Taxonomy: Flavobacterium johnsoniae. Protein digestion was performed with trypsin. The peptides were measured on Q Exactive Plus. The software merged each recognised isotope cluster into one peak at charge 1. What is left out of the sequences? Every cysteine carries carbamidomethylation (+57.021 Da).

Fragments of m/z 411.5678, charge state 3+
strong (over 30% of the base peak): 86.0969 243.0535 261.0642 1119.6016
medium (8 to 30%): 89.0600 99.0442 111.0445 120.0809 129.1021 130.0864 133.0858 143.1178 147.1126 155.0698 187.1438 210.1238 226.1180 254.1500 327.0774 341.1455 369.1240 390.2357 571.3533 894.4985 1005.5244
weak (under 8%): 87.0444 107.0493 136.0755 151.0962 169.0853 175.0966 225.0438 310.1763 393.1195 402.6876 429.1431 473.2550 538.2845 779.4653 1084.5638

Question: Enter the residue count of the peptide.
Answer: The peptide is 10 residues long.

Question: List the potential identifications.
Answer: IPQDLKDLYK
ID confidence: very strong

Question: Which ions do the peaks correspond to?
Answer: immonium L/I = 86.0969, y1-H2O+ = 129.1021, y1-NH3+ = 130.0864, immonium Y = 136.0755, y1+ = 147.1126, int PQ = 226.1180, y2+ = 310.1763, int PQD = 341.1455, y6++ = 390.2357, y4+ = 538.2845, y6+ = 779.4653, y7+ = 894.4985, y8-NH3+ = 1005.5244, y9+ = 1119.6016

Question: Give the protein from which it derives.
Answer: Ribonucleoside-diphosphate reductase (SAMN05444388_11141, A0A1M5T9S9), residues 673 to 682 (shared; other genes: 1).

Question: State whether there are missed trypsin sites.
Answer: Cleavage did not occur after K6; the total is 1.

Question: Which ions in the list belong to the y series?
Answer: y1, y2, y4, y6, y7 and y9.

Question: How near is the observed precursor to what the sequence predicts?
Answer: The calculated m/z comes out at 411.5677, for an error of +0.3 ppm.